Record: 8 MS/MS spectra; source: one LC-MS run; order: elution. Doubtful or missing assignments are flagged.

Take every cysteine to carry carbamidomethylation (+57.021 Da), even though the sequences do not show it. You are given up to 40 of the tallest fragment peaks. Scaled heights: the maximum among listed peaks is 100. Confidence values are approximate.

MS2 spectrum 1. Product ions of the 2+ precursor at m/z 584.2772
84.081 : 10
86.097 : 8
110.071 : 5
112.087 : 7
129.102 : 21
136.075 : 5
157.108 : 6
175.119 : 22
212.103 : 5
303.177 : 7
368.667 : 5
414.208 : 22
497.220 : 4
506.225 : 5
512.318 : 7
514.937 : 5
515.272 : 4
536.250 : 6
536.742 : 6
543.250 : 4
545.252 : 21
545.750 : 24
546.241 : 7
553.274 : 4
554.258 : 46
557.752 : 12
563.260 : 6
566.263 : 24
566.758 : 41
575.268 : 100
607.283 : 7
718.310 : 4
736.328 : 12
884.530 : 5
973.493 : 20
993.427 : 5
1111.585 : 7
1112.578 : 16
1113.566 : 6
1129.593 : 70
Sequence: RLLEGEEQR, carrying a calcium ion in place of two protons (+37.947 Da) at an undetermined site
Match confidence: 0.90
Also possible: none
Neutral mass: 1166.540 Da
Assignments:
m/z 575.268: precursor-H2O^2+
m/z 175.119: y1
m/z 414.208: y3-H2O
m/z 736.328: b6
m/z 86.097: L/I immonium
m/z 112.087: R-NH3 immonium
m/z 512.318: b4
m/z 303.177: y2
m/z 157.108: y1-H2O
m/z 506.225: y8^2+
m/z 368.667: b6^2+
m/z 993.427: b8
m/z 718.310: b6-H2O
m/z 497.220: b8^2+

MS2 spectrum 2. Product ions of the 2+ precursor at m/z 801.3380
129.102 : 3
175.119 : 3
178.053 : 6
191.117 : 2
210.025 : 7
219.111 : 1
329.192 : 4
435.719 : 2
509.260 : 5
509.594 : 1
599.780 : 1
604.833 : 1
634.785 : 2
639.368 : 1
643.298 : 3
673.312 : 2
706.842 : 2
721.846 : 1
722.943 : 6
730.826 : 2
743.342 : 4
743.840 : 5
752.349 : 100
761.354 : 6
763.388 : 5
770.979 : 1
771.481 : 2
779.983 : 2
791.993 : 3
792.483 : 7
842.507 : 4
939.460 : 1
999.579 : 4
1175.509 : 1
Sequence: AFSCVS[+79.9663]ACGPRPGR
Match confidence: 0.90
Also possible: none
Intensity explained: 60% | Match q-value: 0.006 | Neutral mass: 1600.661 Da | Stretches of unproven order: A1-F2, S3-S6, A7-C8, G9-R11, P12-G13
Assignments:
m/z 752.349: precursor-H3PO4^2+
m/z 329.192: y3
m/z 643.298: y12-H3PO4^2+
m/z 175.119: y1
m/z 191.117: a2
m/z 435.719: y8^2+
m/z 219.111: b2
m/z 1175.509: b11-H3PO4
m/z 639.368: y6
m/z 939.460: y9-H3PO4
m/z 599.780: y11-H3PO4^2+

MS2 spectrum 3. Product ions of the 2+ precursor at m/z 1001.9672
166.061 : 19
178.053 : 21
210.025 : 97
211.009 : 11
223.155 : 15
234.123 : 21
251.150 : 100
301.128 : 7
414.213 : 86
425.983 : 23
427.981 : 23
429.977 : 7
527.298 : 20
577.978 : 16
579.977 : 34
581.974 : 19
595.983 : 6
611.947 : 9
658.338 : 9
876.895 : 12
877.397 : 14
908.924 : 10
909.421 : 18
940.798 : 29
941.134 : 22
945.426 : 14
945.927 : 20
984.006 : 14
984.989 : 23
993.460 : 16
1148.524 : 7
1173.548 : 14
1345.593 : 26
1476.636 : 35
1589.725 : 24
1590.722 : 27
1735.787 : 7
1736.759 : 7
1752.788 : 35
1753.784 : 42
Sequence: LHYIMGDYAEALSNQQK + a sodium ion in place of a proton (+21.982 Da) (site open)
Match confidence: 0.40
Also possible: other, probability 0.60
Neutral mass: 2001.920 Da
Assignments:
m/z 251.150: b2
m/z 414.213: b3
m/z 1753.784: y15 isotope
m/z 1476.636: y13
m/z 1752.788: y15
m/z 1590.722: y14 isotope
m/z 1345.593: y12
m/z 1589.725: y14
m/z 527.298: b4
m/z 945.927: y16^2+ isotope
m/z 223.155: a2
m/z 877.397: y15^2+ isotope
m/z 1173.548: y10
m/z 945.426: y16^2+
m/z 876.895: y15^2+
m/z 658.338: b5
m/z 301.128: int(HY)

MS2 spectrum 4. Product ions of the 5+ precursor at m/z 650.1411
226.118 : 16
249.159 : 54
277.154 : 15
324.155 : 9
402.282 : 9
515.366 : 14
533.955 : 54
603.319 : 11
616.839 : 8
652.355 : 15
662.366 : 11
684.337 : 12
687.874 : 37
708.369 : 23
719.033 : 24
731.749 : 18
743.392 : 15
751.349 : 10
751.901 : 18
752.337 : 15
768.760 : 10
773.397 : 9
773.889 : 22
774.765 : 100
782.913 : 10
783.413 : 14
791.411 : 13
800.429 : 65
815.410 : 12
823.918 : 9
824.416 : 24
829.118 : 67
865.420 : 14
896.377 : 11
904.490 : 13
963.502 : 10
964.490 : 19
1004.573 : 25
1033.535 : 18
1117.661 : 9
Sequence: INHSN[+0.9840]NAIVKPPEMTPQAAAKELEEVMKR
Match confidence: 0.30
Also possible: IN[+0.9840]HSNNAIVKPPEMTPQAAAKELEEVMKR, probability 0.30; INHSNN[+0.9840]AIVKPPEMTPQAAAKELEEVMKR, probability 0.30
The site of the modification is ambiguous.
Neutral mass: 3245.669 Da
Assignments (first sequence):
m/z 800.429: y14^2+
m/z 533.955: y14^3+
m/z 687.874: y12^2+
m/z 719.033: y19^3+
m/z 824.416: b15^2+
m/z 708.369: b13^2+
m/z 773.889: b14^2+
m/z 964.490: b9
m/z 751.901: y13^2+
m/z 1033.535: y8
m/z 226.118: int(PQ)
m/z 743.392: y13-NH3^2+
m/z 652.355: y11^2+
m/z 752.337: b7
m/z 865.420: b8
m/z 904.490: y7
m/z 791.411: y6
m/z 815.410: b15-H2O^2+
m/z 662.366: y5
m/z 773.397: y6-H2O
m/z 324.155: int(PPE)
m/z 616.839: y10^2+

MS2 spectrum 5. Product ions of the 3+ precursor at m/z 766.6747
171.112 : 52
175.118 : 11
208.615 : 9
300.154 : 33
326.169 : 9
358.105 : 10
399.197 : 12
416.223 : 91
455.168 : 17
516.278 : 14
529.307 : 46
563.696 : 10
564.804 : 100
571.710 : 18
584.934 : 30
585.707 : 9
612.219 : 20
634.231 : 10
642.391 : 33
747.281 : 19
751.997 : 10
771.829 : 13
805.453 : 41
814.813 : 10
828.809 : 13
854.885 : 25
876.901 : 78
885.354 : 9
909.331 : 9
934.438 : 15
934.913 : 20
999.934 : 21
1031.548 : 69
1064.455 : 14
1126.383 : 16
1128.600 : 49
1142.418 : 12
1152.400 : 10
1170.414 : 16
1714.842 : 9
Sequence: GLEMDPIDCTPPEYILPGSR plus a calcium ion in place of two protons (+37.947 Da), site not determined
Match confidence: 0.90
Also possible: none
Neutral mass: 2297.002 Da
Assignments:
m/z 564.804: y10^2+
m/z 416.223: y4
m/z 876.901: y15^2+
m/z 1031.548: y9
m/z 171.112: b2
m/z 1128.600: y10
m/z 529.307: y5
m/z 805.453: y7
m/z 642.391: y6
m/z 300.154: b3
m/z 999.934: y17^2+
m/z 1170.414: b10
m/z 1064.455: y18^2+
m/z 516.278: y9^2+
m/z 771.829: y13^2+
m/z 1142.418: a10
m/z 399.197: y4-NH3
m/z 175.118: y1
m/z 1152.400: b10-H2O
m/z 326.169: int(DPI)
m/z 909.331: b8
m/z 208.615: y4^2+

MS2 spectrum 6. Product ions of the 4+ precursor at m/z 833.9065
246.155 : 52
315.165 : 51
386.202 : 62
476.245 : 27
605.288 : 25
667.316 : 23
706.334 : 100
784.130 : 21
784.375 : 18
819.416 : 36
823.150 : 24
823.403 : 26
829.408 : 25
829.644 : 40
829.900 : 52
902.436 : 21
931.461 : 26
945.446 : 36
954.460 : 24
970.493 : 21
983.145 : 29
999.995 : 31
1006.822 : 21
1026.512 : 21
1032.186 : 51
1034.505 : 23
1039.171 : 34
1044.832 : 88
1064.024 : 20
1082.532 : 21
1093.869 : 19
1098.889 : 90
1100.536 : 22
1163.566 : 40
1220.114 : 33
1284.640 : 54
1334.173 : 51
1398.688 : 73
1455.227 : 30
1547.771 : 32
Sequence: TVNALEVELQAQHNLRDSLENTLTETEAR with a calcium ion in place of two protons (+37.947 Da) (unlocalised)
Match confidence: 0.90
Also possible: none
Neutral mass: 3331.597 Da
Assignments:
m/z 706.334: y6
m/z 1044.832: y27^3+
m/z 386.202: b4
m/z 1284.640: y22^2+
m/z 246.155: y2
m/z 829.900: precursor-NH3^4+ isotope
m/z 1334.173: y23^2+
m/z 315.165: b3
m/z 829.644: precursor-NH3^4+
m/z 1163.566: y10
m/z 819.416: y7
m/z 945.446: y24^3+
m/z 1220.114: y21^2+
m/z 999.995: y17^2+
m/z 983.145: y25^3+
m/z 476.245: y4
m/z 931.461: y16^2+
m/z 605.288: y5
m/z 829.408: precursor-H2O^4+
m/z 1034.505: y9
m/z 1006.822: y26^3+
m/z 1064.024: y18^2+
m/z 784.375: b14-H2O^2+

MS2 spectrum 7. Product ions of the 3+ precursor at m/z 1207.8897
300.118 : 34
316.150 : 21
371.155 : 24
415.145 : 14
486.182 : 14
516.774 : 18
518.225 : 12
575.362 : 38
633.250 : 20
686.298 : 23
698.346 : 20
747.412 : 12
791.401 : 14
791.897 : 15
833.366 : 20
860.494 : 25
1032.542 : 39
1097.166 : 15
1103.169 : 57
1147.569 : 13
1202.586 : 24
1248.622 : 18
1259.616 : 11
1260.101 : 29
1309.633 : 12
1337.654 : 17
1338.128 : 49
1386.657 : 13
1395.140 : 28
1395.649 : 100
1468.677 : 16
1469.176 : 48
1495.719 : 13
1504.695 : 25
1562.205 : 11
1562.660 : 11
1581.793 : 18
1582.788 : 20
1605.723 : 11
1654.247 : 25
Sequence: SLDPSDAFNGVDCN[+0.9840]SLSFLSVFTDGDLGDSGKRK
Match confidence: 0.45
Also possible: other, probability 0.55
Neutral mass: 3620.647 Da
Assignments:
m/z 1338.128: y25^2+
m/z 1469.176: y27^2+ isotope
m/z 1032.542: y10
m/z 575.362: y5
m/z 300.118: int(DPS)
m/z 1260.101: y23^2+
m/z 1395.140: y26^2+
m/z 860.494: y8
m/z 371.155: int(PSDA)
m/z 1202.586: y22^2+
m/z 686.298: b7
m/z 316.150: b3
m/z 1582.788: y15 isotope
m/z 833.366: b8
m/z 698.346: y13^2+
m/z 1581.793: y15
m/z 516.774: y10^2+
m/z 1248.622: y12
m/z 1468.677: y27^2+
m/z 791.897: y15^2+ isotope
m/z 415.145: int(DPSD)
m/z 791.401: y15^2+
m/z 1495.719: y28-NH3^2+
m/z 1386.657: y26-NH3^2+
m/z 1147.569: y11
m/z 518.225: int(PSDAF)
m/z 1309.633: y24^2+
m/z 747.412: y7

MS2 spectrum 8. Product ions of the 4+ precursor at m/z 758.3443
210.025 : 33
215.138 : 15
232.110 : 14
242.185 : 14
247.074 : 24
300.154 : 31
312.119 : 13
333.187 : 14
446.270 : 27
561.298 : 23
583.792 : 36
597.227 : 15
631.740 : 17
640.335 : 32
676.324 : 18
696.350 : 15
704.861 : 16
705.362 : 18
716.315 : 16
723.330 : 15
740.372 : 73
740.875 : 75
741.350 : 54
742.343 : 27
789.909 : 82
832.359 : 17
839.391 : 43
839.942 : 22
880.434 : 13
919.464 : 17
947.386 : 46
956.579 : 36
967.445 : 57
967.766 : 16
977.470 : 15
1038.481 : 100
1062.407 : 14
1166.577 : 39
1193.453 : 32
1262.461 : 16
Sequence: MDNSRDLN[+0.9840]MDCVVAEIKAQYDDIASR
Match confidence: 0.95
Also possible: none
Intensity explained: 71% | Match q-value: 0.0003 | Neutral mass: 3029.348 Da | Stretches of unproven order: M1-D2, N3-L7, M9-D10, C11-V12, A24-R26
Assignments:
m/z 1038.481: y9
m/z 789.909: y14^2+
m/z 740.875: y13^2+ isotope
m/z 740.372: y13^2+
m/z 967.445: y8
m/z 947.386: b8
m/z 839.391: y7
m/z 1166.577: y10
m/z 583.792: y10^2+
m/z 640.335: y11^2+
m/z 1193.453: b10
m/z 300.154: int(VAE)
m/z 446.270: y4
m/z 247.074: b2
m/z 561.298: y5
m/z 676.324: y6
m/z 705.362: y12^2+ isotope
m/z 832.359: b7
m/z 919.464: y16^2+
m/z 704.861: y12^2+
m/z 597.227: b10^2+
m/z 333.187: y3
m/z 242.185: int(IK)

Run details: Species listed for the study: Homo sapiens and Mus musculus. Digestion: trypsin. Data were collected on Q Exactive.